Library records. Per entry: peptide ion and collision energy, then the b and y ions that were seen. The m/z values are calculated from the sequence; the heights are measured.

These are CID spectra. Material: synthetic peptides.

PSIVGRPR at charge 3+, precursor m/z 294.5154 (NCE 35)
175.119/1 "y1+"
185.092/5 "b2+"
243.151/1 "y4++"
272.172/2 "y2+"
349.227/24 "y6++"
392.743/100 "y7++"

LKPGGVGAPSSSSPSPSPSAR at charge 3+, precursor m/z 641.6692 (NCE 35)
242.186/10 "b2+"
307.666/19 "y6++"
340.708/1 "b8++"
351.182/2 "y7++"
399.709/74 "y8++"
430.241/14 "y4+"
443.225/15 "y9++"
476.267/3 "b11++"
517.273/5 "y5+"
519.783/3 "b12++"
552.350/3 "b6+"
563.299/30 "b13++"
609.372/1 "b7+"
611.825/2 "b14++"
614.326/68 "y6+"
622.299/28 "y13++"
655.341/8 "b15++"
680.409/16 "b8+"
686.329/4 "y15++"
701.358/16 "y7+"
703.867/1 "b16++"
747.383/4 "b17++"
795.910/1 "b18++"
798.410/100 "y8+"
841.411/68 "y19++"
864.494/3 "b10+"
885.442/9 "y9+"
951.526/7 "b11+"
972.474/4 "y10+"
1038.558/10 "b12+"
1125.590/38 "b13+"
1309.675/4 "b15+"

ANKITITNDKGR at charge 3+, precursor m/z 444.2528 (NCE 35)
180.621/1 "y3++"
214.137/1 "b4++"
232.140/3 "y2+"
295.156/3 "y5++"
314.182/13 "b3+"
345.680/14 "y6++"
360.235/7 "y3+"
371.727/2 "b7++"
402.222/14 "y7++"
427.266/11 "b4+"
428.748/5 "b8++"
452.746/22 "y8++"
475.262/4 "y4+"
486.261/2 "b9++"
509.288/100 "y9++"
528.314/4 "b5+"
573.336/6 "y10++"
589.305/7 "y5+"
630.357/4 "y11++"
641.398/4 "b6+"
690.353/10 "y6+"
742.446/1 "b7+"
803.437/3 "y7+"

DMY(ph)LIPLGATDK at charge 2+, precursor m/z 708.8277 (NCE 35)
363.187/2 "y3+"
490.104/17 "b3+"
491.246/5 "y5+"
585.794/10 "y10++"
603.188/54 "b4+"
604.330/9 "y6+"
651.314/2 "y11++"
701.383/100 "y7+"
716.273/8 "b5+"
813.325/2 "b6+"
814.467/14 "y8+"
926.409/2 "b7+"
927.551/11 "y9+"
1054.468/3 "b9+"
1155.516/1 "b10+"
1170.581/8 "y10+"

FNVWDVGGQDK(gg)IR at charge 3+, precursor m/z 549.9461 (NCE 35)
175.119/5 "y1+"
262.119/40 "b2+"
265.674/2 "y3++"
288.203/8 "y2+"
323.188/4 "y4++"
361.187/16 "b3+"
387.217/8 "y5++"
415.728/8 "y6++"
444.238/27 "y7++"
493.773/39 "y8++"
530.341/39 "y3+"
644.326/100 "y10++"
645.368/67 "y4+"
662.293/10 "b5+"
680.818/5 "b11++"
693.860/98 "y11++"
737.360/2 "b12++"
750.881/19 "y12++"
761.362/7 "b6+"
773.426/5 "y5+"
818.383/2 "b7+"
830.448/3 "y6+"
875.405/1 "b8+"
887.469/12 "y7+"
986.538/4 "y8+"
1101.565/1 "y9+"

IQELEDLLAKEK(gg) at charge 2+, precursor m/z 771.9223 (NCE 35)
242.150/8 "b2+"
261.156/17 "y1+"
371.193/19 "b3+"
390.198/15 "y2+"
465.766/1 "y7++"
484.277/9 "b4+"
518.293/71 "y3+"
589.330/100 "y4+"
613.319/7 "b5+"
641.848/2 "b11++"
651.351/7 "y10++"
702.414/58 "y5+"
715.380/51 "y11++"
728.346/17 "b6+"
815.499/27 "y6+"
841.430/25 "b7+"
930.525/39 "y7+"
954.514/28 "b8+"
1025.551/29 "b9+"
1059.568/33 "y8+"
1153.646/7 "b10+"
1172.652/22 "y9+"
1282.689/31 "b11+"
1301.695/35 "y10+"

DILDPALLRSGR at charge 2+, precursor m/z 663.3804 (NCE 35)
435.269/100 "y8++"
475.274/2 "y4+"
492.783/1 "y9++"
605.867/13 "y11++"

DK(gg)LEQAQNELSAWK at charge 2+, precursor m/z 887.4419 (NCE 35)
333.192/20 "y2+"
358.172/19 "b2+"
404.229/16 "y3+"
424.219/2 "y7++"
464.230/4 "b7++"
471.256/41 "b3+"
491.261/62 "y4+"
523.767/4 "y9++"
585.773/4 "b9++"
587.796/3 "y10++"
600.299/24 "b4+"
604.345/29 "y5+"
642.315/2 "b10++"
652.318/2 "y11++"
685.831/2 "b11++"
708.859/3 "y12++"
721.350/2 "b12++"
728.357/24 "b5+"
733.388/19 "y6+"
799.394/33 "b6+"
814.389/7 "b13++"
829.928/100 "y13++"
847.431/49 "y7+"
927.453/16 "b7+"
975.489/55 "y8+"
1041.496/8 "b8+"
1046.526/84 "y9+"
1170.539/16 "b9+"
1174.585/77 "y10+"
1283.623/36 "b10+"
1303.628/92 "y11+"
1370.655/19 "b11+"
1416.712/63 "y12+"
1441.692/29 "b12+"
1627.771/20 "b13+"